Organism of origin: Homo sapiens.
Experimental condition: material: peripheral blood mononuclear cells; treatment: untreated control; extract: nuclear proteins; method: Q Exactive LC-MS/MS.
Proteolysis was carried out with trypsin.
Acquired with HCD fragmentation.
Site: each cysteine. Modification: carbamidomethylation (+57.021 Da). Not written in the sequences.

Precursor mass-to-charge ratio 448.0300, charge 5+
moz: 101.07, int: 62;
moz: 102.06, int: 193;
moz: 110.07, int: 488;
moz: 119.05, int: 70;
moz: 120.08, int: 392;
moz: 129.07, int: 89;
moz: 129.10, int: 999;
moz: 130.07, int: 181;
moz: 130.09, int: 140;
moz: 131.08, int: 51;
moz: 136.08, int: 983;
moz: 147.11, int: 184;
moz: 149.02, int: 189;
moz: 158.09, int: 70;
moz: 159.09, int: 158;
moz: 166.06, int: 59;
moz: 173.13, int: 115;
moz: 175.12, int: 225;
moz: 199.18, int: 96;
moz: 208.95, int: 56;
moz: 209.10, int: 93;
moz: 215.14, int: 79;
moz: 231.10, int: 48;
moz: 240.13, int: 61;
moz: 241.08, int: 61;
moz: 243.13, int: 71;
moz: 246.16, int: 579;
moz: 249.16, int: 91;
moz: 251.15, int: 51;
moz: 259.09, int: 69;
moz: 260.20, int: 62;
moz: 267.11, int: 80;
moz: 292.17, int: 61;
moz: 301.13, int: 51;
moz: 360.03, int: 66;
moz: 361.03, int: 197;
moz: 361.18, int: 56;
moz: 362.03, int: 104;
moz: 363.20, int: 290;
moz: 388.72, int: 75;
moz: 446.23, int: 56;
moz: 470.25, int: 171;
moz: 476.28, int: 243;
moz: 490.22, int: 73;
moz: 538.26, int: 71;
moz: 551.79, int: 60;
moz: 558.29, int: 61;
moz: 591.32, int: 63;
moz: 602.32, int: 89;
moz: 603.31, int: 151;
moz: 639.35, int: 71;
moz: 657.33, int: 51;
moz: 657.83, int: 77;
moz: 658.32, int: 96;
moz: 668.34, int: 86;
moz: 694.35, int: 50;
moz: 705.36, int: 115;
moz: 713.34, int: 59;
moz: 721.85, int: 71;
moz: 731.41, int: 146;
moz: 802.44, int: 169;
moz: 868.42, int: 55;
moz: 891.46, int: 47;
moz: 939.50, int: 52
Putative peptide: LYKEELEQTYHAKLEN[+0.9840]AR
ID confidence: 0.99
Error: -1.6 ppm
Matched intensity: 40%
Backbone bonds with an ion: 9 of 17
Protein match: Lamin-B1 (LMNB1, P20700)
Protein's organism: Homo sapiens
Precursor neutral mass: 2235.114 Da
Stretches of unproven order: L1-T9
Fragment annotation: imm Y = 136.08; y_2+ = 246.16; imm H = 110.07; y_1+ = 175.12; imm E = 102.06; y_8++ = 470.25; y_7+ = 802.44; y_5+ = 603.31; y_6+ = 731.41; a_2+ = 249.16; y_11-NH3++ = 657.83; y_4+ = 490.22; y_12-H2O++ = 721.85; y_1-NH3+ = 158.09; imm Q = 101.07; y_9++ = 551.79; y_3+ = 361.18; y_8+ = 939.50